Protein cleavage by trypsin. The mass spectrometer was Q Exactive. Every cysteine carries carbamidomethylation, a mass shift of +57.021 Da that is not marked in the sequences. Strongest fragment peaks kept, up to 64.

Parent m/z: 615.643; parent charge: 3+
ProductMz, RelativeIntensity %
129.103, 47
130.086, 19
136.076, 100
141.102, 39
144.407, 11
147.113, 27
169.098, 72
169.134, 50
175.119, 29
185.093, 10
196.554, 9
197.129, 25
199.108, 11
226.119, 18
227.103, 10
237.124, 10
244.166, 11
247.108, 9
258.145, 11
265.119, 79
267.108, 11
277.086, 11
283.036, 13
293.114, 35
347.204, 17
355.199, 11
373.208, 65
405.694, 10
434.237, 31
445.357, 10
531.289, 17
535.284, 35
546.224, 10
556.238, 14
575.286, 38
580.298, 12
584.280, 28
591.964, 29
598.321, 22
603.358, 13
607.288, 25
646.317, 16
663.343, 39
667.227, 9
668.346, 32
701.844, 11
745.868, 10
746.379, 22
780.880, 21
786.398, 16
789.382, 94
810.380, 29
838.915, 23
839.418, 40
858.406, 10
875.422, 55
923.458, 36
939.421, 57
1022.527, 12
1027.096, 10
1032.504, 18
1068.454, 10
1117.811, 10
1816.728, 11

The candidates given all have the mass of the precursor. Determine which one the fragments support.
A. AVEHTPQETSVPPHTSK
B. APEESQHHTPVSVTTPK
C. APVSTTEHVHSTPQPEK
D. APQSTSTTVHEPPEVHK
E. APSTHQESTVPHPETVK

Answer C: APVSTTEHVHSTPQPEK.

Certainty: 99%
Peak labels: 129.103 [y1-H2O] | 130.086 [y1-NH3] | 141.102 [a2] | 147.113 [y1] | 169.098 [b2] | 258.145 [y2-H2O] | 355.199 [b4] | 373.208 [y3] | 580.298 [y10^2] | 591.964 [y16^3] | 598.321 [y5] | 745.868 [y13^2] | 786.398 [y7] | 789.382 [y14^2] | 838.915 [y15^2] | 839.418 [y15^2 iso1] | 923.458 [y8] | 1022.527 [y9]
Probably mixed in: YEEM[Oxidation]QTSATR [z=2] - 175.119 [y1] | 293.114 [b2] | 347.204 [y3] | 434.237 [y4] | 535.284 [y5] | 663.343 [y6] | 810.380 [y7] | 939.421 [y8]